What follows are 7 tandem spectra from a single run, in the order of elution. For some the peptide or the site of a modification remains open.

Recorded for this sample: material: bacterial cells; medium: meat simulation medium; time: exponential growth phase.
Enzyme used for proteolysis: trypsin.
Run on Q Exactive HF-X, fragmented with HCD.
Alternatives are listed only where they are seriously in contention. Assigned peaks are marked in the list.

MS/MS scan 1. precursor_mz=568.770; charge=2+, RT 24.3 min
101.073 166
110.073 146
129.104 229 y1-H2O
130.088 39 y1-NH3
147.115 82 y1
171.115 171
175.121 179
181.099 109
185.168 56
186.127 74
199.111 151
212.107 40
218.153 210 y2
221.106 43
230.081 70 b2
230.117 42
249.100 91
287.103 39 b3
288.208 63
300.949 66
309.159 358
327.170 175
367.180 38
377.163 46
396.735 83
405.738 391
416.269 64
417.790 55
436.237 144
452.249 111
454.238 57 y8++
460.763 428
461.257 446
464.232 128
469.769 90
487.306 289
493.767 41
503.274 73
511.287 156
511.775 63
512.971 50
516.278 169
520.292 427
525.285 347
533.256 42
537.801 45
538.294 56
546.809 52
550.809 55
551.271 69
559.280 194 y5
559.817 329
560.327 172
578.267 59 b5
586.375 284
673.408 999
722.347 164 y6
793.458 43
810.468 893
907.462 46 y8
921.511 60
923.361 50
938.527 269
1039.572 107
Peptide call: NDGKYPEDAK
Assignment confidence: 80%
Not ruled out: something unlisted - 20%

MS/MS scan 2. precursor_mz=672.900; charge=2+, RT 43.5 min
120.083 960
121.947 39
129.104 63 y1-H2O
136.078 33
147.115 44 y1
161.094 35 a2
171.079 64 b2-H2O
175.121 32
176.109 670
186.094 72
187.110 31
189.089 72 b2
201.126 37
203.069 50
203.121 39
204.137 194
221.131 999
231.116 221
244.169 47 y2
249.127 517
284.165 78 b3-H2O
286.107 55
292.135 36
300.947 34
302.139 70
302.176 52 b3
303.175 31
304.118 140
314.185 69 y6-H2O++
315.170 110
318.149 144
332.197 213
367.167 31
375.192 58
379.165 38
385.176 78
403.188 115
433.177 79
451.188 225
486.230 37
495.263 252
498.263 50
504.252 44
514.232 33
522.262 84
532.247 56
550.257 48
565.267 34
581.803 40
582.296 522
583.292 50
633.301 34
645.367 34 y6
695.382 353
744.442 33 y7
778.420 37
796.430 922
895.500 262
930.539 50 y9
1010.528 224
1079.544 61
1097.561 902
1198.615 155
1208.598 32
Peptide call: STLLSVVSN(+0.98)AKPK
Assignment confidence: 30%
Not ruled out: something unlisted - 70%

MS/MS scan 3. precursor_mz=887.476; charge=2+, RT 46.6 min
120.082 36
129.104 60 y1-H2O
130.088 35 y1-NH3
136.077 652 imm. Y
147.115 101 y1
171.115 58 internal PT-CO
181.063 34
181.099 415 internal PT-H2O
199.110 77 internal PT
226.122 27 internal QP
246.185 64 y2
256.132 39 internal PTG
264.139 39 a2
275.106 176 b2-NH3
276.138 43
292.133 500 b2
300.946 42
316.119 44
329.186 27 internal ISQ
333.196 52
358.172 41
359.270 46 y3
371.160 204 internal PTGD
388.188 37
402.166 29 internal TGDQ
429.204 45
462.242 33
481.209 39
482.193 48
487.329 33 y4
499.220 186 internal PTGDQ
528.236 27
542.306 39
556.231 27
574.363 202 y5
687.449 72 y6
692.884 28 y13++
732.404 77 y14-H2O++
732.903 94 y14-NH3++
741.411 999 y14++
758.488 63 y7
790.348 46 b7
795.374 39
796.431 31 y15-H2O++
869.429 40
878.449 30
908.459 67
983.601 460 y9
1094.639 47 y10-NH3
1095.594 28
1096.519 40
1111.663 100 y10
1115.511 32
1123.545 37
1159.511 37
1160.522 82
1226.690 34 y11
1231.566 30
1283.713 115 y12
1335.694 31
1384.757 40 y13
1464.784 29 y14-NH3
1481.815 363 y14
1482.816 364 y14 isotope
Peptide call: YQPTGDQPQAISQLVK at M+1
Assignment confidence: 99%
Not ruled out: none

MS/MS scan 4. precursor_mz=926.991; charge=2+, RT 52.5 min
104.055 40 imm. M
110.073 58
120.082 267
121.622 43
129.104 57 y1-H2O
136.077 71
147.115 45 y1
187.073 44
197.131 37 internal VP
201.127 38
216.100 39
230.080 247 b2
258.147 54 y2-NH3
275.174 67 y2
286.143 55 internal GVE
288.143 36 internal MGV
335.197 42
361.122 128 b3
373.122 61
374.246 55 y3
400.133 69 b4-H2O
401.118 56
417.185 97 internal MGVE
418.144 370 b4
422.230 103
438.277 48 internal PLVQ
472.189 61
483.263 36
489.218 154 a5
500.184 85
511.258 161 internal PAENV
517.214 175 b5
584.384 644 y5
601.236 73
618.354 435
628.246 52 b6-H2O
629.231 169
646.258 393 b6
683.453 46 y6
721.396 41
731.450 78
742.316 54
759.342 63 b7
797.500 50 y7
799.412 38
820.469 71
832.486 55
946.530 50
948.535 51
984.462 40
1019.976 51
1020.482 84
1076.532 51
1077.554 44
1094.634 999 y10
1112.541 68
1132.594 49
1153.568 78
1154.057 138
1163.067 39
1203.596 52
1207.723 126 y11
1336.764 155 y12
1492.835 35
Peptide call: GD(+57.02)MGVEIPAENVPLVQK
Assignment confidence: 40%
Not ruled out: (+57.02)-GDMGVEIPAENVPLVQK - 25%; something unlisted - 35%
These differ only in where the modification sits.

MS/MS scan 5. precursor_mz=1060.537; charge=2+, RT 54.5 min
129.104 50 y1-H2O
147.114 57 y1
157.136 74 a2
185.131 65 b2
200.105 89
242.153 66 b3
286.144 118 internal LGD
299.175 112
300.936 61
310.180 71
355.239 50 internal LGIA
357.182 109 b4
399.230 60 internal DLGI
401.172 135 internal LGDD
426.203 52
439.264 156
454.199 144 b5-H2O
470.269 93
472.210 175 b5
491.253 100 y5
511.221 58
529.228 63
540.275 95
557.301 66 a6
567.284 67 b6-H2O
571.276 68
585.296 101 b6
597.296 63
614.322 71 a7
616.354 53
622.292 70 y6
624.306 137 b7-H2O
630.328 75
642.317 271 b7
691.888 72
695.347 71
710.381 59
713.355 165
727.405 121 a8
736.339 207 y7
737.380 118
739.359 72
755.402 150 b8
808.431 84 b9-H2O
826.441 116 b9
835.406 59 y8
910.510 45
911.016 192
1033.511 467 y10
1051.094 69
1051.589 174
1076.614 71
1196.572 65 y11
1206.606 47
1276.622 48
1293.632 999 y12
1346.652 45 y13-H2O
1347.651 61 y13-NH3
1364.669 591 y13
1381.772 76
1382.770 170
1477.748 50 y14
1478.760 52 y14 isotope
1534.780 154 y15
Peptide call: ALGDDLGIAPYPTVNMGTGEK at M+1
Assignment confidence: 99%
Not ruled out: none

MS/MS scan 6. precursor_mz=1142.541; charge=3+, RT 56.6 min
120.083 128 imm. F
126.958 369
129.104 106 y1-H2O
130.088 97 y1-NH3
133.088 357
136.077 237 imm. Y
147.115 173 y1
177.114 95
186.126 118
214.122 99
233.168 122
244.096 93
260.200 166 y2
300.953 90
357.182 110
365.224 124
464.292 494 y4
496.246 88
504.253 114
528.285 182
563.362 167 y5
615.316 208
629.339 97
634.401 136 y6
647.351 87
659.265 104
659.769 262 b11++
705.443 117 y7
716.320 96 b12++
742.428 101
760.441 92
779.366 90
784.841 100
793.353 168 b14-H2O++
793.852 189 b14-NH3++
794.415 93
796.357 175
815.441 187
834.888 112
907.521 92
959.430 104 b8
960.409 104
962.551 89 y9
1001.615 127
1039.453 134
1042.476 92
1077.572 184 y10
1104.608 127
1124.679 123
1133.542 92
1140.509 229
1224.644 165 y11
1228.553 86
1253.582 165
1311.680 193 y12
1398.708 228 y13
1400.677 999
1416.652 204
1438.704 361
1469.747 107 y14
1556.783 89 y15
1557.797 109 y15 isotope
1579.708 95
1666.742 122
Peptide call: QSEHNSLYDEDLATYTSASSFDQEAAVGFIK at M+2
Assignment confidence: 99%
Not ruled out: none

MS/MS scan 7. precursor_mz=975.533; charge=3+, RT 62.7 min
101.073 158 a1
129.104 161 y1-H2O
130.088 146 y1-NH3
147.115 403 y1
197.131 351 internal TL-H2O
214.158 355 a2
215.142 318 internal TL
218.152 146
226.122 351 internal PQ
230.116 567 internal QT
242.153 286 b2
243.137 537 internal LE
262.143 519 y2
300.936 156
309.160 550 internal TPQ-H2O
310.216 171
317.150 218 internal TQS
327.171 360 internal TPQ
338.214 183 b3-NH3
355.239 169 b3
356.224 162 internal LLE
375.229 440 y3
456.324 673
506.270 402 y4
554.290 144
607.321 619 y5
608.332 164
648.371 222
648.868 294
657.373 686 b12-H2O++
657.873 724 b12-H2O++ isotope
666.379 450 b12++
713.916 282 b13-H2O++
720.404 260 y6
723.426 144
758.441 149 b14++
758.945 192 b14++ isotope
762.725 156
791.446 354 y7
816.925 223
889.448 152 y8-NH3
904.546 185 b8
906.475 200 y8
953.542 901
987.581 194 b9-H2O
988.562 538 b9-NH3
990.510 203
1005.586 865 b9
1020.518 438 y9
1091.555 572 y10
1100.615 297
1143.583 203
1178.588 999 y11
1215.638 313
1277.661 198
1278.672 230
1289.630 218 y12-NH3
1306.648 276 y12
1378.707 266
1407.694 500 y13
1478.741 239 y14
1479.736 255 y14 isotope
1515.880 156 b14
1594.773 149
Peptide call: QLLELAHVTPQTLATQSANDALTMLDK at M+2
Assignment confidence: 99%
Not ruled out: none